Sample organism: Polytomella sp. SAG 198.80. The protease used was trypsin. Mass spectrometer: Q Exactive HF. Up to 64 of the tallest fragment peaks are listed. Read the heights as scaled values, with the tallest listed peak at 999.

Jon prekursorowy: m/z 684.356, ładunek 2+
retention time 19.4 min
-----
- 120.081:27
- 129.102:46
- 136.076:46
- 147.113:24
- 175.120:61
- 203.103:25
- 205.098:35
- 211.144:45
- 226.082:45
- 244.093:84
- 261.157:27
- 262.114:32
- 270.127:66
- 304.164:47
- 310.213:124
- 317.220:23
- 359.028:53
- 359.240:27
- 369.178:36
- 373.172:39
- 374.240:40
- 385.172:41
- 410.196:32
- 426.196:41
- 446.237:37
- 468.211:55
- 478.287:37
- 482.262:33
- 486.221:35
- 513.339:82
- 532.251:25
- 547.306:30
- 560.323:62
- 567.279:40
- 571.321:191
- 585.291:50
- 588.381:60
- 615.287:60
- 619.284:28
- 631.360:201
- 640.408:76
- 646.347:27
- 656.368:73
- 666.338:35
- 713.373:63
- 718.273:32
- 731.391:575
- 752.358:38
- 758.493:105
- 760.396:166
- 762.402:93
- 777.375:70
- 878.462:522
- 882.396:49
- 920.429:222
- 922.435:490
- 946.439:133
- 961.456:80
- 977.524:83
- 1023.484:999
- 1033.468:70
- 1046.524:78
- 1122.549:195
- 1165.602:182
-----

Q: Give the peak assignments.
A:
* 120.08 = F immonium
* 129.10 = y1-H2O+
* 147.11 = y1+
* 203.10 = b2+
* 373.17 = b4-H2O+
* 385.17 = PSAE internal
* 486.22 = PSAET internal
* 547.31 = y5+
* 585.29 = PSAETV internal
* 713.37 = y7-H2O+
* 731.39 = y7+
* 878.46 = y8+
* 977.52 = y9+
* 1165.60 = y11+

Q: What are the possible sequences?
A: TTSTVFPSAETVK (confidence 99%)